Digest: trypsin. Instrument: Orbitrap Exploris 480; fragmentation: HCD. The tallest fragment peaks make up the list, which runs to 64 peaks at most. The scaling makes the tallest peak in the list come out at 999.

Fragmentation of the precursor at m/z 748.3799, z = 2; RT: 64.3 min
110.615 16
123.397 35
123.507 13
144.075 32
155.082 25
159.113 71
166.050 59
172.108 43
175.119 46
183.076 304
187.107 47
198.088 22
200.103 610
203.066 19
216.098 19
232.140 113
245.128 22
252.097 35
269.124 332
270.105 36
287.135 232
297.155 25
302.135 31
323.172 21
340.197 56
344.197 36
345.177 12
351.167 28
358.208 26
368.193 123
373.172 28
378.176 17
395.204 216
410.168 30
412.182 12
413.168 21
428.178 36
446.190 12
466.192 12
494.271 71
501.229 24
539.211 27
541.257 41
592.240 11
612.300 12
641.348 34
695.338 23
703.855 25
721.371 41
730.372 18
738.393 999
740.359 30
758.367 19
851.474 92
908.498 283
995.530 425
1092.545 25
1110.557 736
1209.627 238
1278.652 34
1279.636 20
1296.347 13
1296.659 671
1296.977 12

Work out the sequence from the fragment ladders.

The neutral mass is 1494.745 Da for the 2+ precursor at m/z 748.3799.

For the y series, read from the C-terminus and start from water plus a proton (19.018):
y1 175.119: +156.101 = R
y2 232.140: +57.021 = G
y3 395.204: +163.064 = Y
y4 494.271: +99.067 = V
y6 738.393: +244.122 = a gap that may be F + P, or L/I + M (this step gives no order)
y7 851.474: +113.081 = L/I
y8 908.498: +57.024 = G
y9 995.530: +87.032 = S
y10 1110.557: +115.027 = D
y11 1209.627: +99.070 = V
y12 1296.659: +87.032 = S
What remains between the final y ion and the whole peptide (MH+)? 199.09 = a gap that may be A + Q (this step gives no order)

b-ion ladder, read starting at the N-terminus, from a single proton (1.007):
b2 200.103: +199.096 = a gap that may be A + Q (this step gives no order)
b3 287.135: +87.032 = S
b5 501.229: +214.094 = a gap that may be D + V (this step gives no order)
b(n) 758.367: +257.138 = a gap that may be E + K, or R + T (this step gives no order)

Putting the steps together: <199.096>SVDSGL<244.122>VYGR. This is not a full sequence. Mass does not tell L from I, so L stands for either.

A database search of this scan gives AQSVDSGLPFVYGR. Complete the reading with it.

199.096: AQ, 199.096 by calculation
244.122: PF, 244.121 by calculation
Peptide mass: 1494.747 Da (calculated).

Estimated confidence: confident
Peak assignments:
mz,ion
175.119,y1
232.140,y2
395.204,y3
494.271,y4
738.393,y6
851.474,y7
908.498,y8
995.530,y9
1110.557,y10
1209.627,y11
1296.659,y12
200.103,b2
287.135,b3
501.229,b5
758.367,b8
378.176,y3-NH3
721.371,y6-NH3
1092.545,y10-H2O
1278.652,y12-H2O
1279.636,y12-NH3
703.855,y13-H2O++
183.076,b2-NH3
269.124,b3-H2O
270.105,b3-NH3
368.193,b4-H2O
740.359,b8-H2O
172.108,a2
730.372,a8
159.113,int. SV-CO
187.107,int. SV
198.088,int. QS-H2O
203.066,int. DS
216.098,int. QS
245.128,int. PF
302.135,int. SVD
344.197,int. PFV
373.172,int. DSGL